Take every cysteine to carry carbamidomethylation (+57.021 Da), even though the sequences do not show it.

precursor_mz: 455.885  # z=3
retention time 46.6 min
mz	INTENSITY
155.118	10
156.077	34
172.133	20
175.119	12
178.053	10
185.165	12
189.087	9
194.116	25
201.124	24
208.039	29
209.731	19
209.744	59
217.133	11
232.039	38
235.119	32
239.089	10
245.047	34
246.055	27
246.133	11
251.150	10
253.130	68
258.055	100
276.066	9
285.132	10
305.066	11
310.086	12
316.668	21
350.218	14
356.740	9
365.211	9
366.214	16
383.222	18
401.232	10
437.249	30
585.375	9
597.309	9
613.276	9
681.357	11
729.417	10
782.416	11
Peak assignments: 156.077 y1, 185.165 a2, 235.119 y2-H2O, 253.130 y2, 350.218 b3, 366.214 y3, 613.276 y5
ID: VLHMNTGSCLPH
Posterior probability: 0.90
Other possibilities: none found
PTMs: only the fixed ones
Monoisotopic mass: 1364.6329 Da
Backbone bonds with an ion: 5 of 11
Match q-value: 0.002
Source protein: Alpha-2-antiplasmin (Serpinf2, Q61247)
Protein positions: 135-146
Taxon: Mus musculus

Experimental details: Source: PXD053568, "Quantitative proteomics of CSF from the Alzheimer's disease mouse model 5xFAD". The sample comes from Mus musculus. Sample conditions: material: cerebrospinal fluid. Proteins were cut into peptides with trypsin. The fragmentation method was HCD, and the measurements were made on Q Exactive HF.